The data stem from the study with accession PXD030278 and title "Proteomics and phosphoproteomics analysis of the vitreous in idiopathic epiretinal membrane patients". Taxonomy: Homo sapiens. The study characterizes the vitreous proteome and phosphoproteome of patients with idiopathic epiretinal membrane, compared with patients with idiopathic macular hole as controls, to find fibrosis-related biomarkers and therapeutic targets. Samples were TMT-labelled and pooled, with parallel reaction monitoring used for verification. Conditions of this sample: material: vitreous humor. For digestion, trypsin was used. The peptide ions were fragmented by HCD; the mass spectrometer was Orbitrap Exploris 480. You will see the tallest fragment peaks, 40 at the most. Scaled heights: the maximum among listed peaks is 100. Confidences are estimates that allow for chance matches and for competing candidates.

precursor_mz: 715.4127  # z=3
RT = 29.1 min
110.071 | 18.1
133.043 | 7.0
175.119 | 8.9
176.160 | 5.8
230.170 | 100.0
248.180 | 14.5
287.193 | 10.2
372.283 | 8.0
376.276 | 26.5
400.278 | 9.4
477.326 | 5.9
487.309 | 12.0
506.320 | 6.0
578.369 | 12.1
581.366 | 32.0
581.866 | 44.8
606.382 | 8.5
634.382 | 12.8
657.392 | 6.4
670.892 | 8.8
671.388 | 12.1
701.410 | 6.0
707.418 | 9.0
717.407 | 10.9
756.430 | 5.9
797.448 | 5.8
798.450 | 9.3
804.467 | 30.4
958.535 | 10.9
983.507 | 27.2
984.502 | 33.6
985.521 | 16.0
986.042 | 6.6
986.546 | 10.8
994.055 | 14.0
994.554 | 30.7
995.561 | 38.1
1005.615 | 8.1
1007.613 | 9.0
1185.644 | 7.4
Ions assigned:
* 376.276 = y1 +K[TMT6plex]
* 477.326 = y2 +T
* 578.369 = y3 +T
* 707.418 = y4 +E
* 804.467 = y5 +P
* 581.366 = y6²⁺ +K[TMT6plex]
* 287.193 = b1 +[TMT6plex]-G
* 400.278 = b2 +L
* 487.309 = b3 +S
* 634.382 = b4 +F
* 797.448 = b5 +Y
* 983.507 = b7 +AD
* 670.892 = b8²⁺ +K[TMT6plex]
* 372.283 = a2
* 606.382 = a4
* 230.170 = cleaved tag
* 581.866 = y6²⁺+i
* 671.388 = b8²⁺+i
* 984.502 = b7+i
Sequence: [TMT6plex]-GLSFYADK[TMT6plex]PETTK[TMT6plex] (confident)
Modified residues: a TMT 6/10/11-plex tag on the N-terminus, a TMT 6/10/11-plex tag on K8 and a TMT 6/10/11-plex tag on K13 | Error: +1.4 ppm | Bonds covered: 11 of 12 | Protein: Alpha-1-acid glycoprotein 2 (ORM2, P19652) | Organism: Homo sapiens | Observed mass: 2143.216 Da | Specificity: one end was not made by the enzyme | Order not fixed by the main ion series: A6-D7